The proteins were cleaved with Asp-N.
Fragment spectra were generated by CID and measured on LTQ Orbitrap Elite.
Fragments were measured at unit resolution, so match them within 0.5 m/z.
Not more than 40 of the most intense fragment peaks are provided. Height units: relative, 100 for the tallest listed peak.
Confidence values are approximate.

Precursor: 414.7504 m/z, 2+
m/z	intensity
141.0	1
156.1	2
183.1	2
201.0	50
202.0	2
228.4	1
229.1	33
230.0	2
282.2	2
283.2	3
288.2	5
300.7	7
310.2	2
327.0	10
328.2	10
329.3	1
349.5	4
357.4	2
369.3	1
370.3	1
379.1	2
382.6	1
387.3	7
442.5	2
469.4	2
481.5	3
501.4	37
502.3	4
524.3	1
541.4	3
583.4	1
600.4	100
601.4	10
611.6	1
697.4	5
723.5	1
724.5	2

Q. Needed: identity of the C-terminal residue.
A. Leucine or isoleucine [L/I].

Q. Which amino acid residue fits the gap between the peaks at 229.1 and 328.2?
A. The difference is 99.1, which corresponds to valine (V), residue mass 99.1.

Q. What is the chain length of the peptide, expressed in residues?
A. Number of residues: 7.

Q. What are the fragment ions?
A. 288.2 y2+ +RL, 387.3 y3+ +V, 501.4 y4+ +N, 600.4 y5+ +V, 300.7 y5++, 357.4 y6++ +I, 229.1 b2+ +DI, 328.2 b3+ +V, 541.4 b5+ +NV, 697.4 b6+ +R, 201.0 a2+, 502.3 y4+ isotope, 601.4 y5+ isotope

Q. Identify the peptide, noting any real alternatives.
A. DIVNVRL [firm, 99%]

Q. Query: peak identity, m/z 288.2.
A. Peak m/z 288.2 -> y2+: the last 2 residues (RL), charge 1+.

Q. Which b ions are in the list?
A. b2, b3, b5 and b6.

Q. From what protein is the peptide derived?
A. Seipin homolog (SPAC3A11.04, O14119), residues 144 to 150; the same sequence is also encoded elsewhere (other genes: 1).

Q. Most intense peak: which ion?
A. m/z 600.4 is y5+: the last 5 residues (VNVRL), charge 1+.